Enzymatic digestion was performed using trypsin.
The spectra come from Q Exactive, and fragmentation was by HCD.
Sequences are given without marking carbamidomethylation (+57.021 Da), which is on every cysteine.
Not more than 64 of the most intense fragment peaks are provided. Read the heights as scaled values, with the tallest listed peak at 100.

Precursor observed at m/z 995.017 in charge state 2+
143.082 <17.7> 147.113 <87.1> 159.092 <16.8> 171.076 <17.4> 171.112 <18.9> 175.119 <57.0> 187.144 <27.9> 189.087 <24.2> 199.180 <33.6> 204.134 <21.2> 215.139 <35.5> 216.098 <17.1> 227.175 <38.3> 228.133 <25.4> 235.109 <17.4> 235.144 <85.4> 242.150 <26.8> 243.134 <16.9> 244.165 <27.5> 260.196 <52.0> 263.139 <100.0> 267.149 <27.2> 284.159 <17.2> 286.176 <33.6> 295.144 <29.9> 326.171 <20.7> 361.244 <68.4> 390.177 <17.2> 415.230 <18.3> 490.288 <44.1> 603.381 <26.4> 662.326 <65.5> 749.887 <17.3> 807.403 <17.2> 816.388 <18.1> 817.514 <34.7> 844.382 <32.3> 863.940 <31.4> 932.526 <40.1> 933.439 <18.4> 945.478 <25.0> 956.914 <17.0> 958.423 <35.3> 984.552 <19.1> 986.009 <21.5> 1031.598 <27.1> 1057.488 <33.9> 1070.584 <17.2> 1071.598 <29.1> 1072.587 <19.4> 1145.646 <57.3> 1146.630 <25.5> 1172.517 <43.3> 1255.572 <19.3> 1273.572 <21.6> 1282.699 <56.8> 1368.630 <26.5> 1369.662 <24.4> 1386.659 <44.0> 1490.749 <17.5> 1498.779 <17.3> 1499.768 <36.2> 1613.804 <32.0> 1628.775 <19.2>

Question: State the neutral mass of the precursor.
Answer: 1988.019 Da, obtained as 2 × (m/z − 1.00728).

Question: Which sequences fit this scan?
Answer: VYIDSEHNVDTLLETLK, 0.99

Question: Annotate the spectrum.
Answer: 147.113 -> y1, 187.144 -> int TL-28, 199.180 -> int LL-28, 215.139 -> int TL, 227.175 -> int LL, 235.144 -> a2, 243.134 -> int LE, 260.196 -> y2, 263.139 -> b2, 361.244 -> y3, 490.288 -> y4, 603.381 -> y5, 749.887 -> y13^2, 807.403 -> y14^2, 816.388 -> a7, 817.514 -> y7, 844.382 -> b7, 863.940 -> y15^2, 932.526 -> y8, 945.478 -> y16^2, 958.423 -> b8, 986.009 -> prec-18^2, 1031.598 -> y9, 1057.488 -> b9, 1145.646 -> y10, 1172.517 -> b10, 1255.572 -> b11-18, 1273.572 -> b11, 1282.699 -> y11, 1368.630 -> b12-18, 1386.659 -> b12, 1498.779 -> y13, 1613.804 -> y14, 1628.775 -> b14

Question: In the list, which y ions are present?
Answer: y1, y2, y3, y4, y5, y7, y8, y9, y10, y11, y13, y14, y15 and y16.

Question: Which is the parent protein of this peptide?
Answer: Copper transport protein ATOX1 (ATOX1, H0YR72), residues 199 to 215.

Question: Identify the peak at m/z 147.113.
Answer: The peak at m/z 147.113 belongs to y1, i.e. the last residue (K), charge 1+.

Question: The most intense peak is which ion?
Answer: Peak at m/z 263.139, assigned b2: the first 2 residues (VY), charge 1+.